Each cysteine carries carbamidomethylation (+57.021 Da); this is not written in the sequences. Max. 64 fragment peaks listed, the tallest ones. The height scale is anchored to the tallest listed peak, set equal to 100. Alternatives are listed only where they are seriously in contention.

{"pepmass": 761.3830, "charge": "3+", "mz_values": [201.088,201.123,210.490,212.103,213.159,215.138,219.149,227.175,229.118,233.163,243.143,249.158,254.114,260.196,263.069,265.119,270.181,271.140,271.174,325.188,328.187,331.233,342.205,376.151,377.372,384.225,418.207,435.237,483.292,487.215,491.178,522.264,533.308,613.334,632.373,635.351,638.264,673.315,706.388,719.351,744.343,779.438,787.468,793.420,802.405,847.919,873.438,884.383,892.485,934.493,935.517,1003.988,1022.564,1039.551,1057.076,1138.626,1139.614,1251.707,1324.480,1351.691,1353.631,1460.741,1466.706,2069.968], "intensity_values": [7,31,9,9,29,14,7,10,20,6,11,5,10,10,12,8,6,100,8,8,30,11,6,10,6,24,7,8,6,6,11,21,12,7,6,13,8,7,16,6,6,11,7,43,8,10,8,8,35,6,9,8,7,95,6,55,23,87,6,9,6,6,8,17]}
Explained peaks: 213.159 b2 | 260.196 y2 | 328.187 b3 | 331.233 y3 | 533.308 y4 | 632.373 y5 | 779.438 y6 | 847.919 y14^2 | 1022.564 y8 | 1351.691 y11 | 1466.706 y12 | 2069.968 y17
Best candidate: VLDLM[Oxidation]DLDNSQDKFVW[Oxidation]AIK
Posterior probability: 0.90
Also possible: n/a
Calculated mass: 2281.1300 Da
Precursor error: -1.3 ppm
Share of listed intensity explained: 16%
Protein match: Adenylosuccinate synthetase (purA, B1XIL5)
Position in protein: 147-165
Measured neutral mass: 2281.127 Da

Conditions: The study covers Synechococcus sp. and Picosynechococcus sp. PCC 7002. Conditions of this sample: strain: PCC 7002; material: cells; medium: A+ medium, 37 °C, continuous light; treatment: biotin-phenol 2.5 mM 30 min then H2O2 10 mM 1 min (APEX2 labelling); extract: streptavidin enrichment of biotinylated proteins, on-bead trypsin digest. Enzyme: trypsin. Acquisition instrument: Q Exactive HF-X. Note that fragments of known charge are reported as if singly charged.